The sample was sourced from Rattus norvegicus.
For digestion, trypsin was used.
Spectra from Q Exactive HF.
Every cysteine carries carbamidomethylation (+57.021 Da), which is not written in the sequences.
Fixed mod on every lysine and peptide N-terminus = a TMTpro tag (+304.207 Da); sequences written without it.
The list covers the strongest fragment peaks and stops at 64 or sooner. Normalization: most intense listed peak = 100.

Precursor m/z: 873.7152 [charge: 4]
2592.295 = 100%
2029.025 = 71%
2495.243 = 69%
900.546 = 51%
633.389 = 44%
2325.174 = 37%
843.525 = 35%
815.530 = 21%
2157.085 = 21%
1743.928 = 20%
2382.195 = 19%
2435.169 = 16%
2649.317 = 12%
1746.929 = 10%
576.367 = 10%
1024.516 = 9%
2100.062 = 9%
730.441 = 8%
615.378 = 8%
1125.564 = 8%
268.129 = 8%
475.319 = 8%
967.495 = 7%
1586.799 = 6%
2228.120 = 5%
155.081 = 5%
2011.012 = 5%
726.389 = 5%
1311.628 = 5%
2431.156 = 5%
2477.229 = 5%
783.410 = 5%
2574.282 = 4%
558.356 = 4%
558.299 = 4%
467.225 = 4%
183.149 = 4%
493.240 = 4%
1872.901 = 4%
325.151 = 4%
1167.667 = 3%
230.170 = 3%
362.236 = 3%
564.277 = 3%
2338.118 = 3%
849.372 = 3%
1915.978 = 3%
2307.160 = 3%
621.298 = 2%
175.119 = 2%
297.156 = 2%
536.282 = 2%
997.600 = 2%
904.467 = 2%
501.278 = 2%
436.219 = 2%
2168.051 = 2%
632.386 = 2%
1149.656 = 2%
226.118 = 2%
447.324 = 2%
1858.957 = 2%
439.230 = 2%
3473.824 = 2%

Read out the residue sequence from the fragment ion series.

The precursor is at m/z 873.7152, its charge is 4+, and its neutral mass is 3490.832 Da.

y ladder, starting at 19.018 for water plus a proton, read from the C-terminus:
y1 175.119: +156.101 = R
y 501.278: +326.159 = an unresolved gap
y 558.299: +57.021 = G
y 726.389: +168.090 = possibly A + P (order not shown)
y 783.410: +57.021 = G
y 967.495: +184.085 = possibly P + S (order not shown)
y 1024.516: +57.021 = G
y 1125.564: +101.048 = T
y 1311.628: +186.064 = possibly W, or A + D, or E + G (order not shown)
y 1743.928: +432.300 = K(+304.21)
y 1858.957: +115.029 = D
y 1915.978: +57.021 = G
y 2029.025: +113.047 = P(+15.99)
y 2100.062: +71.037 = A
y 2157.085: +57.023 = G
y 2228.120: +71.035 = A
y 2325.174: +97.054 = P
y 2382.195: +57.021 = G
y 2495.243: +113.048 = P(+15.99)
y 2592.295: +97.052 = P
y 2649.317: +57.022 = G
Interval from the last y ion to the full peptide (MH+): 842.52 = an unresolved gap

b series, N-terminal residue first, counted from a proton (1.007):
b1 362.236: +361.229 = G with the terminal +304.21
b2 475.319: +113.083 = L/I
b3 576.367: +101.048 = T
b4 633.389: +57.022 = G
b5 730.441: +97.052 = P
b6 843.525: +113.084 = L/I
b7 900.546: +57.021 = G
b8 997.600: +97.054 = P
b 1167.667: +170.067 = an unresolved gap

That gives GLTGPLGPP[+15.9949]GPAGAP[+15.9949]GDK[186.064]TG[184.085]G[168.090]G[326.159]R; these steps do not settle the rest. Read L as L or I.

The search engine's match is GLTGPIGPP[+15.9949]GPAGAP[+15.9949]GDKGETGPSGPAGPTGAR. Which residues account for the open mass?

- GE: calculated 186.064, observed 186.064
- PS: calculated 184.085, observed 184.085
- PA: calculated 168.090, observed 168.090
- PTGA: calculated 326.159, observed 326.159
Calculated mass 3490.830 Da; observed 3490.832 Da.

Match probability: 90%
Identified fragments: 155.081 (internal GP), 175.119 (y1), 226.118 (internal GPA), 268.129 (internal GPP[+15.9949]), 297.156 (internal PAGA), 325.151 (internal GPP[+15.9949]G), 362.236 (b1), 436.219 (internal PP[+15.9949]GPA), 447.324 (a2), 467.225 (internal P[+15.9949]GPAGA), 475.319 (b2), 493.240 (internal PP[+15.9949]GPAG), 501.278 (y5), 558.299 (y6), 558.356 (b3-H2O), 576.367 (b3), 615.378 (b4-H2O), 633.389 (b4), 726.389 (y8), 730.441 (b5), 783.410 (y9), 815.530 (a6), 843.525 (b6), 900.546 (b7), 904.467 (internal P[+15.9949]GDKGE), 967.495 (y11), 997.600 (b8), 1024.516 (y12), 1125.564 (y13), 1149.656 (b10-H2O), 1167.667 (b10), 1311.628 (y15), 1743.928 (y16), 1858.957 (y17), 1915.978 (y18), 2011.012 (y19-H2O), 2029.025 (y19), 2100.062 (y20), 2157.085 (y21), 2228.120 (y22), 2307.160 (y23-H2O), 2325.174 (y23), 2382.195 (y24), 2477.229 (y25-H2O), 2495.243 (y25), 2574.282 (y26-H2O), 2592.295 (y26), 2649.317 (y27)